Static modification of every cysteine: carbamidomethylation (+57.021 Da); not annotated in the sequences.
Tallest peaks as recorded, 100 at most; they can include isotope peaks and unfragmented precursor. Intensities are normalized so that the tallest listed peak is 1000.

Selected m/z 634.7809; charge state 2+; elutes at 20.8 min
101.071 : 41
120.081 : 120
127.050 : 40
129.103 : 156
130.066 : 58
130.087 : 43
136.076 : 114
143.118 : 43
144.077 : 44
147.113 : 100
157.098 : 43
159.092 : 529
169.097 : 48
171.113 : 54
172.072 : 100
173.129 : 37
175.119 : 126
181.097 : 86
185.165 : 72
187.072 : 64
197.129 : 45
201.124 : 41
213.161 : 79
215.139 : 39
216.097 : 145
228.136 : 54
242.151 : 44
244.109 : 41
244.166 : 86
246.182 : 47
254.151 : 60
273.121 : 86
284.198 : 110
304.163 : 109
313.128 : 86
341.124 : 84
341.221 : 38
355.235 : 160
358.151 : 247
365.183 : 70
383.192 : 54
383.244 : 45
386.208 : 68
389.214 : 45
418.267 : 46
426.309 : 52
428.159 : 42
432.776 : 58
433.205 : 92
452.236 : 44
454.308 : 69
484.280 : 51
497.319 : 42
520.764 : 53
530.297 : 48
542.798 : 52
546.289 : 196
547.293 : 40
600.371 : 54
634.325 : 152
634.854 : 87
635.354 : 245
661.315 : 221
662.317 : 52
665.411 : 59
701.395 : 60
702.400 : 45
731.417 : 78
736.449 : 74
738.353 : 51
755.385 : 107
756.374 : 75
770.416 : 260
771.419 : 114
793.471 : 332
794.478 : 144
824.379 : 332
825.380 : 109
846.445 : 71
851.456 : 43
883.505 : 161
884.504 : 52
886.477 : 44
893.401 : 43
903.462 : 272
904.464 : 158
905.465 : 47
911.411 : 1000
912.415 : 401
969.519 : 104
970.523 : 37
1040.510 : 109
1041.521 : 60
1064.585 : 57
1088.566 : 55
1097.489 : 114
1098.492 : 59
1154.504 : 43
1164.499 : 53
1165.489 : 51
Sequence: NGWSYDIEER
Confidence: 0.99
Elemental formula: C55H77N15O20; Mass error: +0.2 ppm; Matched intensity: 40%; Bond coverage: 9 of 9; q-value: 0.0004; Source protein: NADH dehydrogenase [ubiquinone] iron-sulfur protein 4, mitochondrial (NDUFS4, O43181); Residues: 141-150; Measured neutral mass: 1267.547 Da; Stretches of unproven order: none
Explained peaks: Y immonium = 136.08 | a2 = 144.08 | W immonium = 159.09 | b2 = 172.07 | y1 = 175.12 | y2 = 304.16 | b3-NH3 = 341.12 | b3 = 358.15 | b4-NH3 = 428.16 | y3 = 433.21 | y4 = 546.29 | y4 iso1 = 547.29 | y5 = 661.32 | y5 iso1 = 662.32 | y6 = 824.38 | y6 iso1 = 825.38 | y7-H2O = 893.40 | y7 = 911.41 | y7 iso1 = 912.42 | y8 = 1097.49 | y8 iso1 = 1098.49 | y9 = 1154.50

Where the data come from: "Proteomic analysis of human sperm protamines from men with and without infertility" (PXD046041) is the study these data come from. The sample is from Homo sapiens. Hypotonic sperm lysis, reduction/alkylation, HCl acid extraction and TCA precipitation of protamines; SDS-PAGE protamine 1/2 bands digested with trypsin, chymotrypsin or elastase; nanoLC C18 30 min gradient, Orbitrap Fusion Lumos data-dependent MS/MS. Recorded for this sample: material: sperm; extract: acid-extracted protamines, gel bands of protamine 1 and 2. The digesting enzyme was trypsin. Data acquired on Orbitrap Fusion Lumos.